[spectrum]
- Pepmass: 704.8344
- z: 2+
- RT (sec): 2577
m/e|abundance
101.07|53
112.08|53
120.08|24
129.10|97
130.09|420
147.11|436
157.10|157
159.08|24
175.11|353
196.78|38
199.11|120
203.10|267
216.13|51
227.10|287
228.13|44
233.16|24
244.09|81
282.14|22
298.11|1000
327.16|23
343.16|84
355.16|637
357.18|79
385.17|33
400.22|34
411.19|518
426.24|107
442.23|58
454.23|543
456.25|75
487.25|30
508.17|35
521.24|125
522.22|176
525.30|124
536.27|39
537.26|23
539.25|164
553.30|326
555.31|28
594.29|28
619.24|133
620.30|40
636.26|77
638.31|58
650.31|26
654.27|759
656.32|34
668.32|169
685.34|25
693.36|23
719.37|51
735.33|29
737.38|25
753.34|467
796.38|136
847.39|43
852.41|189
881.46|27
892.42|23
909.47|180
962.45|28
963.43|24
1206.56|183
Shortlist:
1. TTPEQVVDQIC(triox)K: high
Error: -0.6 ppm; Intensity explained: 82%; Bonds covered: 8 of 11; Protein: Small ribosomal subunit protein uS15 N-terminal domain-containing protein (SMACR_00420, A0A8S8ZUF8); Location: 28-39; Neutral mass: 1407.654 Da
Fragment matches:
  298.11 y2
  654.27 y5
  355.16 internal-PEQ
  454.23 internal-PEQV
  411.19 y3
  753.34 y6
  147.11 y1
  130.09 y1-17
  175.11 a2
  553.30 internal-PEQVV
  227.10 internal-PE
  203.10 b2
  852.41 y7
  1206.56 y10
  522.22 y4-17
  668.32 internal-PEQVVD
  539.25 y4
  521.24 y4-18
  199.11 internal-TP
  129.10 y1-18
  343.16 internal-VDQ
  244.09 internal-DQ
  357.18 internal-EQV
  442.23 internal-QVVD
  638.31 b6-18
  101.07 imm Q
  228.13 internal-QV
  508.17 internal-DQIC(triox)
  656.32 b6
  735.33 y6-18
  962.45 y8-18
  737.38 b7-18
  282.14 b3-18

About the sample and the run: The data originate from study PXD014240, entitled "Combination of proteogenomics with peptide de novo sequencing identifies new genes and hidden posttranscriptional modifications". Sampled organism(s): Sordaria macrospora. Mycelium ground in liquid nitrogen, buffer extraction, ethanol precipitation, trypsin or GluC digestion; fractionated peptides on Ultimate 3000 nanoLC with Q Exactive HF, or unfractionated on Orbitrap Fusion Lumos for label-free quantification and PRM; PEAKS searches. Sample conditions: strain: R19027 (wild type); genotype: wild type; genome: PRJNA391581; material: mycelium; time: 7 days; medium: BMM liquid medium; method: trypsin digestion, pH 8. The digesting enzyme was trypsin.